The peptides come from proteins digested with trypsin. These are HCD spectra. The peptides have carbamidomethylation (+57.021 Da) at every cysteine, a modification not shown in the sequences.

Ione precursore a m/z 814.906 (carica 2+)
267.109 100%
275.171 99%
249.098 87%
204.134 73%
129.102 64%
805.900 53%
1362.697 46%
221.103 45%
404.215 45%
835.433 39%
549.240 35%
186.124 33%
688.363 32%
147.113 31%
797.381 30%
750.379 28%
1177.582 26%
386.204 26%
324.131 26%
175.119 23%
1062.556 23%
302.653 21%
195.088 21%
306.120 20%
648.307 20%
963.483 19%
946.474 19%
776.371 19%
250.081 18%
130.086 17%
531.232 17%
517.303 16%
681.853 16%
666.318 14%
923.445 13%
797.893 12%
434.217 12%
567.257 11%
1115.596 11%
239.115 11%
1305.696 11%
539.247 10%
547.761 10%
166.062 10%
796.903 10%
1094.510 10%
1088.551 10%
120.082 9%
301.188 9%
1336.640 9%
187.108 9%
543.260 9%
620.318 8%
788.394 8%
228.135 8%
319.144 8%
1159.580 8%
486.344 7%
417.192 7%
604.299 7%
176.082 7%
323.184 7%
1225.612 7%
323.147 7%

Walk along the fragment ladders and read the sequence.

The precursor has m/z 814.906 and charge 2+, which gives a neutral mass of 1627.797 Da.

From a start of water plus a proton (19.018), the y ions read from the C-terminal end:
y1 147.113: +128.095 = K
y2 204.134: +57.021 = G
y3 275.171: +71.037 = A
y4 404.215: +129.044 = E
y5 517.303: +113.088 = L/I
y7 688.363: +171.060 = a gap that fits G + N (order open)
y8 835.433: +147.070 = F
y9 963.483: +128.050 = Q
y10 1062.556: +99.073 = V
y11 1177.582: +115.026 = D
y12 1305.696: +128.114 = K
Gap between the last y ion and the whole peptide (MH+): 323.11 = a gap that fits C(+57.02) + Y (order open)

Reading the b ions from the N-terminus, with a proton (1.007) as the start:
b2 267.109: +266.102 = a gap that fits E + H (order open)
b3 324.131: +57.022 = G
b5 567.257: +243.126 = a gap that fits D + K, or R + S (order open)
b6 666.318: +99.061 = V
b? 1225.612: +559.294 = a stretch that the mass alone does not identify

The steps fix [266.102]GKDVQF[171.060]LEAGK, where a mass stands for residues that they leave open. Each L may be isoleucine.

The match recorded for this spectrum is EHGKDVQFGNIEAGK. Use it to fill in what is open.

266.102: EH, 266.102 by calculation
171.060: GN, 171.064 by calculation
Total: 1627.795 Da calculated, 1627.797 Da from the precursor.

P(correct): 0.99
Marked peaks: 120.08 is immonium F, 129.10 is y1-H2O, 130.09 is y1-NH3, 147.11 is y1, 186.12 is y2-H2O, 187.11 is y2-NH3, 195.09 is int(HG), 204.13 is y2, 228.14 is int(VQ), 239.12 is a2, 249.10 is b2-H2O, 267.11 is b2, 275.17 is y3, 306.12 is b3-H2O, 323.18 is int(HGK), 324.13 is b3, 386.20 is y4-H2O, 404.22 is y4, 434.22 is b4-H2O, 517.30 is y5, 547.76 is b10-H2O^2, 549.24 is b5-H2O, 567.26 is b5, 604.30 is b11-H2O^2, 648.31 is b6-H2O, 666.32 is b6, 681.85 is y13^2, 688.36 is y7, 750.38 is y14^2, 776.37 is b7-H2O, 805.90 is parent-H2O^2, 835.43 is y8, 923.45 is b8-H2O, 946.47 is y9-NH3, 963.48 is y9, 1062.56 is y10, 1094.51 is b10-H2O, 1159.58 is y11-H2O, 1177.58 is y11, 1225.61 is b11, 1305.70 is y12, 1336.64 is b12-H2O, 1362.70 is y13